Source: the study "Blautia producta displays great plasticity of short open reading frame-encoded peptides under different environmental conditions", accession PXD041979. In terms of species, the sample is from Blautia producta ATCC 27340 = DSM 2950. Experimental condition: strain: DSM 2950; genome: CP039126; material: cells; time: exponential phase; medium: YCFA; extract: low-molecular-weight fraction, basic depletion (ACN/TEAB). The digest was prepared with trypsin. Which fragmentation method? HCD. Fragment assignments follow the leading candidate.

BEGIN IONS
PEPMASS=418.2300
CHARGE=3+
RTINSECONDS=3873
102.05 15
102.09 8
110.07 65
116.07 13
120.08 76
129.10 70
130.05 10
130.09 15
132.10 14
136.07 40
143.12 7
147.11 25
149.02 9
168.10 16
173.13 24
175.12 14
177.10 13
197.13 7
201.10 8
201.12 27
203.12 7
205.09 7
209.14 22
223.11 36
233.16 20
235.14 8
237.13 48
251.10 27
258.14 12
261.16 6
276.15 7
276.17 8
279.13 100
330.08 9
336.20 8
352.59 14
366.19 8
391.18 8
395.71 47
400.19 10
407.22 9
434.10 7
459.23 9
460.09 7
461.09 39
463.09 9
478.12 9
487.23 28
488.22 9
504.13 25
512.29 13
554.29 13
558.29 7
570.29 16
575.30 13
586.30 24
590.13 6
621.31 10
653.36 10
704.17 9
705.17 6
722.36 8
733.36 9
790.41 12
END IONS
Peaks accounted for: [(110.07, "imm H"), (120.08, "imm F"), (136.07, "imm Y"), (173.13, "a2"), (201.12, "b2"), (279.13, "y2"), (336.20, "internal-VHV"), (395.71, "y6++"), (400.19, "internal-YVH"), (407.22, "y3"), (487.23, "internal-SYVH"), (512.29, "internal-HVFK"), (554.29, "y4"), (570.29, "y9++"), (653.36, "y5"), (790.41, "y6")]
Top hit: LSYVHVFKPY
Probability: 99%
Not ruled out: n/a
Formula: C63H89N13O14; Theoretical neutral mass: 1251.6652 Da; Precursor mass error: +2.4 ppm; Bond coverage: 7 of 9; Organism: Blautia producta; Observed mass: 1251.668 Da; Specificity: one end was not made by the enzyme